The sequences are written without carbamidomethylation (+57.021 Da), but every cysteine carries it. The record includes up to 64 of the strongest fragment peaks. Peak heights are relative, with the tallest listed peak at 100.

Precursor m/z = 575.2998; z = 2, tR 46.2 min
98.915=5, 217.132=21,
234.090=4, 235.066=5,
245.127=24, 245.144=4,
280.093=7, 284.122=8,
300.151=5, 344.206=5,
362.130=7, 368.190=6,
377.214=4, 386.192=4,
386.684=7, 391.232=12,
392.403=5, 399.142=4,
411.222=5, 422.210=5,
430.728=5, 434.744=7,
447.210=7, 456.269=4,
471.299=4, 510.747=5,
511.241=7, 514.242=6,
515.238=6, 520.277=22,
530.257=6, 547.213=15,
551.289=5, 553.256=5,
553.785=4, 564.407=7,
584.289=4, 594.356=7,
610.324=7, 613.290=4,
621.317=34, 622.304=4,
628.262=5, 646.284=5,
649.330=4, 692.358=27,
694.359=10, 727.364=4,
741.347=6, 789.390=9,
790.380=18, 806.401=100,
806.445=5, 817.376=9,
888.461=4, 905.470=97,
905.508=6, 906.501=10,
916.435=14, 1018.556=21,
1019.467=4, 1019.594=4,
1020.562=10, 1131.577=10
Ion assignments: 391.23 y3; 520.28 y4; 621.32 y5; 692.36 y6; 806.40 y7; 905.47 y8; 1018.56 y9; 245.13 b2; 344.21 b3; 789.39 y7-NH3; 888.46 y8-NH3; 613.29 b6-NH3; 741.35 b7-H2O; 217.13 a2
Top candidate: MLVNATEMLK (firm, 99%)
Chemical formula: C49H88N12O15S2 | Error: -7.2 ppm | Backbone bonds with an ion: 7 of 9

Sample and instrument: Protein cleavage by trypsin.